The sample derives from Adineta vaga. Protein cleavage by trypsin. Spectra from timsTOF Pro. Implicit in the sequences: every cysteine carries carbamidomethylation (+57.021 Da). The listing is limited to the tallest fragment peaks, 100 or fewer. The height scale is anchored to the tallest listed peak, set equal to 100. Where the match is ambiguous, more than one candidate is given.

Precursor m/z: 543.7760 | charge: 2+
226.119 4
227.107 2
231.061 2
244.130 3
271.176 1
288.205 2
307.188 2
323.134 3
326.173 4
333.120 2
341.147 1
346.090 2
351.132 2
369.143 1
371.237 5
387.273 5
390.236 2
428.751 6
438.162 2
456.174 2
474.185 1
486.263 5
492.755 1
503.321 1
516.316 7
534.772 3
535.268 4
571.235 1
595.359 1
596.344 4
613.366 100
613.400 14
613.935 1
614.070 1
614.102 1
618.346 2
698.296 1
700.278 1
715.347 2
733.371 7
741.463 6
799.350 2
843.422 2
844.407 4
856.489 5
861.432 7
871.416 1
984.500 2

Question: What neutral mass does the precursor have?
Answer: 1085.537 Da, found by subtracting 1.00728 from the m/z and multiplying the difference by 2.

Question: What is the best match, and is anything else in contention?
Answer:
1. DDDKPEVIR	0.99

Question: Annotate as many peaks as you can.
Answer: 231.061 -> b2 | 244.130 -> int DK | 271.176 -> y2-NH3 | 288.205 -> y2 | 307.188 -> y5++ | 326.173 -> int PEV | 346.090 -> b3 | 371.237 -> y6++ | 387.273 -> y3 | 428.751 -> y7++ | 456.174 -> b4-H2O | 474.185 -> b4 | 486.263 -> y8++ | 516.316 -> y4 | 534.772 -> prec-H2O++ | 535.268 -> prec-NH3++ | 571.235 -> b5 | 595.359 -> y5-H2O | 596.344 -> y5-NH3 | 613.366 -> y5 | 700.278 -> b6 | 741.463 -> y6 | 799.350 -> b7 | 856.489 -> y7

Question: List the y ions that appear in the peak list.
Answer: y2, y3, y4, y5, y6, y7 and y8.

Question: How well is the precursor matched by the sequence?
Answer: From the calculated m/z, 543.7749, an error of +2.0 ppm follows.